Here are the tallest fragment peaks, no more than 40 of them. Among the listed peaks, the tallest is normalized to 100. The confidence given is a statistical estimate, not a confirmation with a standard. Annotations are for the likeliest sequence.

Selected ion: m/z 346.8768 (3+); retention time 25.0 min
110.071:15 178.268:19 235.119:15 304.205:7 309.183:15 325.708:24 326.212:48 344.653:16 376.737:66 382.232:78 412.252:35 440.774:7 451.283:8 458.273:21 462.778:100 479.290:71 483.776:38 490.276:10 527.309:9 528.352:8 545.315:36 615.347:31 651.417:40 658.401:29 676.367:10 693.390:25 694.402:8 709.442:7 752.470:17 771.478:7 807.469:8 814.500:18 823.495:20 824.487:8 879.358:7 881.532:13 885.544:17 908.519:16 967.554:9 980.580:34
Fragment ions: 110.071 imm H, 309.183 b5-NH3++, 326.212 c5++, 376.737 c6++, 382.232 c3, 412.252 c7++, 451.283 y8++, 462.778 c8++, 545.315 z5, 651.417 c5, 658.401 z6, 752.470 c6, 814.500 z7, 823.495 c7, 885.544 z8
Top candidate: HARLRTATL
Match confidence: secure
Chemical formula: C44H79N17O12; Cleavages seen: 8 of 8; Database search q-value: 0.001; Protein match: 26S proteasome non-ATPase regulatory subunit 3 (PSMD3, O43242); Species: Homo sapiens; Observed mass: 1037.609 Da; Order taken from the database: none

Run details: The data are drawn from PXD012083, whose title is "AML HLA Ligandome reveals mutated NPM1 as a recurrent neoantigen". The material is from Homo sapiens. The sample: clinical group: acute myeloid leukemia; extract: HLA-bound peptides (immunoprecipitation). The peptides under study were measured in the absence of a protease digestion step. Method used for fragmentation: EThcD.